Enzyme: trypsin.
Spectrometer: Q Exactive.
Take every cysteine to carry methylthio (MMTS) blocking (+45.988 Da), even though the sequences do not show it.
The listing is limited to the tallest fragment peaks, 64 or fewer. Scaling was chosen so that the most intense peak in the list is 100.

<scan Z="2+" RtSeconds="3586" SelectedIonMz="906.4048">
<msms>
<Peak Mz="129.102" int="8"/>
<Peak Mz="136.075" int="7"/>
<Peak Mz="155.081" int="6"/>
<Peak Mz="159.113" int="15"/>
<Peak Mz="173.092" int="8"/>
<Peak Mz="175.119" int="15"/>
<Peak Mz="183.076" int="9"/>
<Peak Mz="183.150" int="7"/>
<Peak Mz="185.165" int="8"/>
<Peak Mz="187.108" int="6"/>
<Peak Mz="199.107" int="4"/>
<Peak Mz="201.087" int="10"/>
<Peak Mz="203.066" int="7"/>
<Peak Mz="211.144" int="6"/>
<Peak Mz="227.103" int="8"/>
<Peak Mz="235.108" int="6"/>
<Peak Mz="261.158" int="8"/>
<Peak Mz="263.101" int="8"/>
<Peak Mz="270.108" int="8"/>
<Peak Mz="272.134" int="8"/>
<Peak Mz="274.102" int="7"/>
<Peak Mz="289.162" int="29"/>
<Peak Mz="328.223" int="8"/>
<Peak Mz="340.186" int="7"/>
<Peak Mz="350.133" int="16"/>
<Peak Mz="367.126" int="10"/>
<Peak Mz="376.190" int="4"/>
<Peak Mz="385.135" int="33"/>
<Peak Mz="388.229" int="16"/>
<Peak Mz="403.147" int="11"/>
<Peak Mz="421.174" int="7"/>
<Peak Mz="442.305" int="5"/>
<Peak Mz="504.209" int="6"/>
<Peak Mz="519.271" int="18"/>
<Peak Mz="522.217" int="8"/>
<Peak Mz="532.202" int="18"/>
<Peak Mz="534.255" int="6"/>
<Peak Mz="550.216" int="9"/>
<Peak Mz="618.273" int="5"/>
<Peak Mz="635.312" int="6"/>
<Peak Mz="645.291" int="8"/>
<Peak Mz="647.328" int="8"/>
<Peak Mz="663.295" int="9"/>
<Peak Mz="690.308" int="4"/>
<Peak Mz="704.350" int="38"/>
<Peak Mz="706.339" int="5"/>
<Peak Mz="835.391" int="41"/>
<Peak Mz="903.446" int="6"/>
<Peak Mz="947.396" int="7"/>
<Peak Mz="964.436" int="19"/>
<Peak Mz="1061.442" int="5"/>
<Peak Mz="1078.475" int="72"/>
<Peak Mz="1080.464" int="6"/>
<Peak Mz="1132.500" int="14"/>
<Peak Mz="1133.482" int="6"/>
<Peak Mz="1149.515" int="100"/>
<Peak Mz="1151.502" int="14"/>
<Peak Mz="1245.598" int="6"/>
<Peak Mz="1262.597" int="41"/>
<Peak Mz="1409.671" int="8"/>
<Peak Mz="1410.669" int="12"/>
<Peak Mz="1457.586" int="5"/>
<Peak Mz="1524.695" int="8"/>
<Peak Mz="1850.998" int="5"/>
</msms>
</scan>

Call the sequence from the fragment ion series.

For the precursor at m/z 906.4048 in charge state 2+, the neutral mass is 1810.795 Da.

y fragments, read from the C-terminus, starting with one water and one proton (19.018):
y1 175.119: +156.101 = R
y2 289.162: +114.043 = N
y3 388.229: +99.067 = V
y4 519.271: +131.042 = M
y5 647.328: +128.057 = Q
y6 704.350: +57.022 = G
y7 835.391: +131.041 = M
y8 964.436: +129.045 = E
y9 1078.475: +114.039 = N
y10 1149.515: +71.040 = A
y11 1262.597: +113.082 = L/I
y12 1409.671: +147.074 = F
y13 1524.695: +115.024 = D
The last y ion falls 287.11 short of MH+, which corresponds to a gap that may be T + W (this step gives no order)

The b series goes from the N-terminus, and its starting value is a proton (1.007):
b2 201.087: +200.080 = a gap that may be A + E (this step gives no order)
b4 403.147: +202.060 = a gap that may be A + M, or D + S (this step gives no order)
b5 550.216: +147.069 = F
b6 663.295: +113.079 = L/I

The complement of y 1524.695 lies 87.03 from b 201.087: S

Reading, N- to C-terminus: [gap 200.080]SDFLANEMGQMVNR (unresolved stretches are given as masses). I and L are not distinguished.

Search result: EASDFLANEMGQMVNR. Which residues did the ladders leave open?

The gap of 200.080 is EA, calculated 200.080.
Total: 1810.798 Da calculated, 1810.795 Da from the precursor.

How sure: 0.99
Marked peaks: [(175.119, "y1 +R"), (289.162, "y2 +N"), (388.229, "y3 +V"), (519.271, "y4 +M"), (647.328, "y5 +Q"), (704.350, "y6 +G"), (835.391, "y7 +M"), (964.436, "y8 +E"), (1078.475, "y9 +N"), (1149.515, "y10 +A"), (1262.597, "y11 +L"), (1409.671, "y12 +F"), (1524.695, "y13 +D"), (201.087, "b2 +EA"), (403.147, "b4 +SD"), (550.216, "b5 +F"), (663.295, "b6 +L"), (272.134, "y2-NH3"), (1061.442, "y9-NH3"), (183.076, "b2-H2O"), (270.108, "b3-H2O"), (385.135, "b4-H2O"), (532.202, "b5-H2O"), (645.291, "b6-H2O"), (173.092, "a2"), (522.217, "a5"), (203.066, "internal SD"), (235.108, "internal DF-CO"), (261.158, "internal FL"), (263.101, "internal DF"), (274.102, "internal ASD"), (350.133, "internal SDF"), (421.174, "internal ASDF"), (1410.669, "y12 M+1")]